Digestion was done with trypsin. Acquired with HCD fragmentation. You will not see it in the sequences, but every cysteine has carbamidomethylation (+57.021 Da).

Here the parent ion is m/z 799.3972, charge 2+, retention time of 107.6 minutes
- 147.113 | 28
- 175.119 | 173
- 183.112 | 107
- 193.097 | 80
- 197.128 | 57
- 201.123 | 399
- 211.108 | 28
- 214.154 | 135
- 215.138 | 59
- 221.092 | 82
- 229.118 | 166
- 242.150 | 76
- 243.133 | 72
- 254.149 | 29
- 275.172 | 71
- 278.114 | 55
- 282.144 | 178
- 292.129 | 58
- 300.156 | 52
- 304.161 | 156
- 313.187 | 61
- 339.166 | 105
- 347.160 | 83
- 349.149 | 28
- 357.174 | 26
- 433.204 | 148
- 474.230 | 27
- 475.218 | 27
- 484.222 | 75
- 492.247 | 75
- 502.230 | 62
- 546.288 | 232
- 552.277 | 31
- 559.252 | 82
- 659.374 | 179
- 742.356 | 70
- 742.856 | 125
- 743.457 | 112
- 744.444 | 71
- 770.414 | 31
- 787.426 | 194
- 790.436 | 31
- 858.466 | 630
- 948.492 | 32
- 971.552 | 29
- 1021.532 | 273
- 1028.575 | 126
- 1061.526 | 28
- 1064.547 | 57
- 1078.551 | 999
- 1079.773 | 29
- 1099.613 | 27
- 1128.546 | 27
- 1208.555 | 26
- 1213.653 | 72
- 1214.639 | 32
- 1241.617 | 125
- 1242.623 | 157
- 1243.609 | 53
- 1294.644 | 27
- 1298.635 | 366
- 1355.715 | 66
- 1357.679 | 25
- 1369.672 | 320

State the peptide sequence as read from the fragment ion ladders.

The neutral mass of the precursor (m/z 799.3972, 2+) is 1596.780 Da.

In the y series, reading runs from the C-terminus and begins at water plus a proton (19.018):
y1 175.119: +156.101 = R
y2 304.161: +129.042 = E
y3 433.204: +129.043 = E
y4 546.288: +113.084 = L/I
y5 659.374: +113.086 = L/I
y6 787.426: +128.052 = Q
y7 858.466: +71.040 = A
y8 1021.532: +163.066 = Y
y9 1078.551: +57.019 = G
y10 1241.617: +163.066 = Y
y11 1298.635: +57.018 = G
y12 1369.672: +71.037 = A
Between the last y ion and the whole peptide (MH+): 228.12 = maybe D + L/I, or E + V; order not shown

b series read N-terminus first; origin at a proton (1.007):
b2 229.118: +228.111 = maybe D + L/I, or E + V, or M + P; order not shown
b3 300.156: +71.038 = A
b4 357.174: +57.018 = G
b(n) 1294.644: +937.470 = unidentified residues
Step from the final b ion to the whole peptide (MH+ - H2O): 285.13 = maybe E + R, or V + W; order not shown

The steps fix {228.111}AGYGYAQLLEER, where a mass stands for residues that they leave open. Leu and Ile weigh the same, so both are written L.

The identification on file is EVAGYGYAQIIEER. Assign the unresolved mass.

228.111: EV, 228.111 by calculation
Calculated mass 1596.778 Da; observed 1596.780 Da.

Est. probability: 0.99
Ions assigned:
- 175.12: y1
- 193.10: internal-GY-CO
- 201.12: a2
- 211.11: b2-H2O
- 215.14: internal-IE-CO
- 221.09: internal-GY
- 229.12: b2
- 243.13: internal-IE
- 278.11: internal-GYG
- 282.14: b3-H2O
- 292.13: internal-AGY
- 300.16: b3
- 304.16: y2
- 339.17: b4-H2O
- 349.15: internal-AGYG
- 357.17: b4
- 433.20: y3
- 502.23: b5-H2O
- 546.29: y4
- 559.25: b6-H2O
- 659.37: y5
- 787.43: y6
- 858.47: y7
- 1021.53: y8
- 1061.53: y9-NH3
- 1078.55: y9
- 1241.62: y10
- 1242.62: y10 isotope
- 1294.64: b12
- 1298.64: y11
- 1369.67: y12
Apparently also in the isolation window: QIAANAGLDGAIVLDR, charge 2, m/z 798.94; its peaks: b2 242.15, b3 313.19, y9 971.55, y10 1028.58, y11 1099.61, y12 1213.65